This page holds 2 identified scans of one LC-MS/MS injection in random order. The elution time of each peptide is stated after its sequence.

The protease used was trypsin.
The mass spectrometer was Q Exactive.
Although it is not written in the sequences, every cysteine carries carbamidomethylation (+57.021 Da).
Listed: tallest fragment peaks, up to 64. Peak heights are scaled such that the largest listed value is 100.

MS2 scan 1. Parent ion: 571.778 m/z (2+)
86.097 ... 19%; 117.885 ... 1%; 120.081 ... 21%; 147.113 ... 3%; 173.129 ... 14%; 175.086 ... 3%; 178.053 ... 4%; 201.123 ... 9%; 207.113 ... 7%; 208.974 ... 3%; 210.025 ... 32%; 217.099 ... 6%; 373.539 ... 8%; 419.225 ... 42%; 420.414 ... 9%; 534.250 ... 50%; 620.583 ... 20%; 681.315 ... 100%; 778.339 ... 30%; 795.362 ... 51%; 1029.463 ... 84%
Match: ISFNFN[+0.9840]GNTK
ID confidence: 0.98
Lower-ranked matches: none in contention
Marked peaks: [(86.10, "imm. L/I"), (120.08, "imm. F"), (147.11, "y1"), (173.13, "a2"), (201.12, "b2"), (419.23, "y4"), (534.25, "y5"), (681.32, "y6"), (778.34, "y7-NH3"), (795.36, "y7"), (1029.46, "y9")]
RT (min): 40.4

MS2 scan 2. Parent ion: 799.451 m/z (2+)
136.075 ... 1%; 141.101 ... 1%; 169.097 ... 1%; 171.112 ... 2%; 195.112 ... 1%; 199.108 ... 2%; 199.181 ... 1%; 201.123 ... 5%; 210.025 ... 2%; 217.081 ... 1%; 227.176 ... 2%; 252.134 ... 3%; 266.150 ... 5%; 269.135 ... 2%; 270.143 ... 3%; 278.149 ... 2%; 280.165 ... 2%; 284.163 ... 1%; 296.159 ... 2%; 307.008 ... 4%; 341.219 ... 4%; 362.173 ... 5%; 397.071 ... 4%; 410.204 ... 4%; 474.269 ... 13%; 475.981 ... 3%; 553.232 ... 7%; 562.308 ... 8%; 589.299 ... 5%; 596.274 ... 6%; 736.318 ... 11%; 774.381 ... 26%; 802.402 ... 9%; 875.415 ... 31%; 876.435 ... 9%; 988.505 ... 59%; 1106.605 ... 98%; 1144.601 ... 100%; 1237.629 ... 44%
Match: LINIGVLTGQN[+0.9840]GEIR
ID confidence: 0.99
Lower-ranked matches: none in contention
Marked peaks: [(171.11, "internal IG"), (199.18, "a2"), (227.18, "b2"), (341.22, "b3"), (474.27, "y4"), (589.30, "y5"), (774.38, "y7"), (875.42, "y8"), (988.51, "y9"), (1106.61, "b11-H2O"), (1144.60, "y11")]
RT (min): 52.1